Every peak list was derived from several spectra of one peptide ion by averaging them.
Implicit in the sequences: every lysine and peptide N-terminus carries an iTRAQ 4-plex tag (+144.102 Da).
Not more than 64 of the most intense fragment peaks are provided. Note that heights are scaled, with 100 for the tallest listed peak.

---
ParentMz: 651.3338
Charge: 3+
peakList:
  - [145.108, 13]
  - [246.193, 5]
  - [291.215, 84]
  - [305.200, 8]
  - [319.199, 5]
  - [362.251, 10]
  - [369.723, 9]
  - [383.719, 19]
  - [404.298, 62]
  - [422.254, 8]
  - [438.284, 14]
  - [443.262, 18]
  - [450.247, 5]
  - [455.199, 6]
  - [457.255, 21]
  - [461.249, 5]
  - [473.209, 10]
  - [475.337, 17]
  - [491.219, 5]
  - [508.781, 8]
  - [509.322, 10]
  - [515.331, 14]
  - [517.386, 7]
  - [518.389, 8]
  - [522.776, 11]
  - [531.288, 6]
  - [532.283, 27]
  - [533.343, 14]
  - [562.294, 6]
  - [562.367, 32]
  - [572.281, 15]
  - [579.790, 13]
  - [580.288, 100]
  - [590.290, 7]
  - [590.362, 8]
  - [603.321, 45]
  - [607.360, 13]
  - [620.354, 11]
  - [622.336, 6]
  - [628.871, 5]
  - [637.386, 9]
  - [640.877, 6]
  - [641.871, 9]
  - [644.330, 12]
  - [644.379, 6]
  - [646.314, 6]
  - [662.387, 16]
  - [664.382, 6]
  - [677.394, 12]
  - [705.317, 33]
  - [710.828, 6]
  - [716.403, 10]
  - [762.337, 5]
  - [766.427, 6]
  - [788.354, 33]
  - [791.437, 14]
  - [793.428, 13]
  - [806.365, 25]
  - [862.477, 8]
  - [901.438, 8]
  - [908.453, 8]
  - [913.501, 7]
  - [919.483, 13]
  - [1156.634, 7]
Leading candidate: GKYEFMDMEEIK
ID confidence: almost certain
Elemental formula: C79[13C]9H138N17[15N]3O25S2 | Share of listed intensity explained: 43%
Peak assignments:
145.108	whole tag
291.215	y1
319.199	b3++
383.719	b4++
404.298	y2
457.255	b5++
515.331	y3-H2O
522.776	b6++
533.343	y3
580.288	b7++
620.354	b3-NH3
637.386	b3
644.379	y4-H2O
662.387	y4
766.427	b4
793.428	y5
908.453	y6
913.501	b5

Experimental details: Taxon: Plasmodium falciparum. Fragmented by HCD.